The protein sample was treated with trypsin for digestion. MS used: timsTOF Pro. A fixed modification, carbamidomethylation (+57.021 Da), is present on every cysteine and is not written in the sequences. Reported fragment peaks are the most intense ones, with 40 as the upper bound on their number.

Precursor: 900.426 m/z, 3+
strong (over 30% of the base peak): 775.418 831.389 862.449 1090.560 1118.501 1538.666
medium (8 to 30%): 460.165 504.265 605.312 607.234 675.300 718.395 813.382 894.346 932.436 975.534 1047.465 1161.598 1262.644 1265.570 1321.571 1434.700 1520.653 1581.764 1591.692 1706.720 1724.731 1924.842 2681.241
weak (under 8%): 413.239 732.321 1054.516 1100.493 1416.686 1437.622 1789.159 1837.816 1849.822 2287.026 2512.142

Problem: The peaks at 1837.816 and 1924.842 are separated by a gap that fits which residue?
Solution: Taking the difference yields 87.026, in agreement with serine (S), residue mass 87.032.

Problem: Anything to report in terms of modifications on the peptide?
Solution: Yes. What should be reported: oxidation on M6.

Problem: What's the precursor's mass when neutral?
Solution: That works out to 2698.256 Da: (m/z − 1.00728) × 3.

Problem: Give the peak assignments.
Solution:
- 504.265: y4+
- 605.312: y5+ +T
- 718.395: y6+ +L
- 775.418: y7+ +G
- 862.449: y8+ +S
- 975.534: y9+ +L
- 1090.560: y10+ +D
- 1161.598: y11+ +A
- 1262.644: y12+ +T
- 1434.700: y14+ +GD
- 1581.764: y15+ +F
- 2287.026: y22+
- 413.239: b4+
- 675.300: b6+ +DM(+15.99)
- 732.321: b7+ +G
- 831.389: b8+ +V
- 932.436: b9+ +T
- 1047.465: b10+ +D
- 1118.501: b11+ +A
- 1265.570: b12+ +F
- 1437.622: b14+ +GD
- 1538.666: b15+ +T
- 1724.731: b17+ +AD
- 1837.816: b18+ +L
- 1924.842: b19+ +S
- 1416.686: y14-H2O+
- 2512.142: y24-NH3+
- 813.382: b8-H2O+
- 1100.493: b11-H2O+
- 1520.653: b15-H2O+
- 1591.692: b16-H2O+
- 1706.720: b17-H2O+

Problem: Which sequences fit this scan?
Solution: GILEDM(+15.99)GVTDAFGDTADLSGLTEEVK (99%)

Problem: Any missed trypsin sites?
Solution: There are none.

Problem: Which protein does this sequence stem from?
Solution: Alpha-1-antitrypsin homolog (P32759, Cyprinus carpio), residues 280 to 305; number of other genes with the same peptide: 5.

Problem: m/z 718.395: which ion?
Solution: It is y6+ at m/z 718.395: the last 6 residues (LTEEVK), charge 1+.